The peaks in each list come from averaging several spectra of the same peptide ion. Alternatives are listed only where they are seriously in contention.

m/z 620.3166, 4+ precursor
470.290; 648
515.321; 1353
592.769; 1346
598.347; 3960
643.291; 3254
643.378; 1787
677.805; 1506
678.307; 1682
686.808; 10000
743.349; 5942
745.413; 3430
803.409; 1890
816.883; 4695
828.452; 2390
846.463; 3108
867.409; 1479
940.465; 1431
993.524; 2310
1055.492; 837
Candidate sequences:
  KLDLQFTFLSTEDHC(+57.02)QIVQR (prob. 99%)
Molecular formula: C109H172N30O34S
Calculated mass: 2477.2373 Da
Matched intensity: 100%
Cleavages seen: 13 of 19
Residues the ladder does not order: K1-L4, I17-R20
Peak labels:
| m/z | ion |
|---|---|
| 686.808 | y11^2+ |
| 743.349 | y12^2+ |
| 816.883 | y13^2+ |
| 598.347 | b5 |
| 745.413 | b6 |
| 643.291 | y10^2+ |
| 846.463 | b7 |
| 828.452 | b7-H2O |
| 993.524 | b8 |
| 803.409 | y6 |
| 643.378 | y5 |
| 678.307 | y11-H2O^2+ M+1 |
| 677.805 | y11-H2O^2+ |
| 867.409 | y14^2+ |
| 940.465 | y7 |
| 515.321 | y4 |
| 592.769 | y9^2+ |
| 1055.492 | y8 |
| 470.290 | b4 |

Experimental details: Material from Zea mays was analysed. Fragmentation technique: CID.